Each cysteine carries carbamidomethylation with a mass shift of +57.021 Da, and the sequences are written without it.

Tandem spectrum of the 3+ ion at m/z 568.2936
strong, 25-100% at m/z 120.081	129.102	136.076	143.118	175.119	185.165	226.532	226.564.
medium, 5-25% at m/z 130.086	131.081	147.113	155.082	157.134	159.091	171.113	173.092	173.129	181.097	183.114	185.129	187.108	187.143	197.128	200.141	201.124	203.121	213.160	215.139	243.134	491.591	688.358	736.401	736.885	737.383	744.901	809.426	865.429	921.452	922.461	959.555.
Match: MVPTEDADVSKELLR (confidence 0.90)
Mods: none | Formula: C72H123N19O26S | Monoisotopic mass: 1701.8607 Da | Precursor error: -1.0 ppm | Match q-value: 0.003 | Neutral mass: 1701.859 Da
Peaks accounted for: y1 (175.119), a2 (203.121), y13+++ (491.591), y12++ (688.358), y13++ (736.885), y13++ 13C (737.383), y8 (959.555)

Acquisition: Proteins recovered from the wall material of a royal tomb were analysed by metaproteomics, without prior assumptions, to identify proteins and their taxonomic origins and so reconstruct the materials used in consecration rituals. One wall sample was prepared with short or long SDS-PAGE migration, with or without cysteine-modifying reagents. Sample details: material: tomb wall material. Cleaved with trypsin. For these measurements the instrument was Orbitrap Exploris 480.